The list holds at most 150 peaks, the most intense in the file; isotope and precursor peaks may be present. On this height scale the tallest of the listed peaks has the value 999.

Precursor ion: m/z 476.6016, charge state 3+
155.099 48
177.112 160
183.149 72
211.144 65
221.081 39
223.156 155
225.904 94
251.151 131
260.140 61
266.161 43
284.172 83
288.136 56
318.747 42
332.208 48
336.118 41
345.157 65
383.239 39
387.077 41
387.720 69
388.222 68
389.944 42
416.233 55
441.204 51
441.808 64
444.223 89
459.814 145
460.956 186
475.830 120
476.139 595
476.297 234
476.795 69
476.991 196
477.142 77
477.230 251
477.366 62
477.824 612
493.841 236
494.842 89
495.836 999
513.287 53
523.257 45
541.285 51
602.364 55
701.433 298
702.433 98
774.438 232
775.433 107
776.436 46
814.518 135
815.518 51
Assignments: y_2 284.172, y_3 383.239, y_6 774.438, y_6(2+) 387.720, b_2 288.136, b_3 345.157, b_4 444.223, b_5 541.285, y_2-18 266.161, y_4-17 513.287, b_5-18 523.257, a_2 260.140, a_4 416.233, y_6(2+) isotope 388.222
Call: TWGVPIPFFVHK [99%]
PTMs: none
Molecular formula: C73H102N16O14
Theoretical neutral mass: 1426.7761 Da
Precursor error: +4.8 ppm
Cleavages seen: 7 of 11
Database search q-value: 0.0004

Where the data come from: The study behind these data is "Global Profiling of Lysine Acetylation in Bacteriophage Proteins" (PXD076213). The proteins underwent trypsin digestion. Spectra were recorded on Q Exactive HF using HCD fragmentation.